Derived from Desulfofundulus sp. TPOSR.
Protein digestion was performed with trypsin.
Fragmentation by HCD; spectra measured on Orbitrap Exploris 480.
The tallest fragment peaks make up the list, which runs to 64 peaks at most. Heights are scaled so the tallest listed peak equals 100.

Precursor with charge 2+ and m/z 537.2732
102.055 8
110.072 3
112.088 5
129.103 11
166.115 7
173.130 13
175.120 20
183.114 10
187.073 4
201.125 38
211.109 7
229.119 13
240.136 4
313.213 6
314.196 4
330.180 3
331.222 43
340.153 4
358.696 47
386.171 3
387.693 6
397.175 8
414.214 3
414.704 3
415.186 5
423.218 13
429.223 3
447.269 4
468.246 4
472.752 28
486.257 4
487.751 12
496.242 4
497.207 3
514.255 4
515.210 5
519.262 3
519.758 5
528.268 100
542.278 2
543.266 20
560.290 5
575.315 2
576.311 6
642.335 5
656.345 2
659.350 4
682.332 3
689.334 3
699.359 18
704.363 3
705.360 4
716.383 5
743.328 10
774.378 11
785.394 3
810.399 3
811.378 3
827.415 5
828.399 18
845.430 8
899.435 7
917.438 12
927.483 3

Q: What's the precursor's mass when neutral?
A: In daltons, 1072.532, from (m/z − 1.00728) × 2.

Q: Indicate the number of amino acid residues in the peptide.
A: Its length is 9 residues.

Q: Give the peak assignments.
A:
- a1, 102.06
- immonium R-NH3, 112.09
- y1, 175.12
- int. EG, 187.07
- a2, 201.13
- b2-H2O, 211.11
- b2, 229.12
- y2-H2O, 313.21
- y2-NH3, 314.20
- y5 2+, 330.18
- y2, 331.22
- b3-H2O, 340.15
- y6 2+, 358.70
- int. GVND, 386.17
- b4-H2O, 397.18
- y7-H2O 2+, 414.21
- y7-NH3 2+, 414.70
- b4, 415.19
- y7 2+, 423.22
- y3-NH3, 429.22
- y8 2+, 472.75
- a5, 486.26
- b5-H2O, 496.24
- b5, 514.26
- p-H2O 2+, 528.27
- y4-H2O, 542.28
- y4-NH3, 543.27
- y4, 560.29
- y5-NH3, 642.34
- y6-NH3, 699.36
- y6, 716.38
- b7, 743.33
- y7-H2O, 827.42
- y7-NH3, 828.40
- y7, 845.43
- b8, 899.44
- y8-NH3, 927.48

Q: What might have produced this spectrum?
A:
1. EVEGVNDRR	almost certain

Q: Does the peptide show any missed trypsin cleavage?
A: 1, after R8.

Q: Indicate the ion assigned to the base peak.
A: You are looking at p-H2O 2+ at m/z 528.268, which corresponds to the whole peptide after loss of water.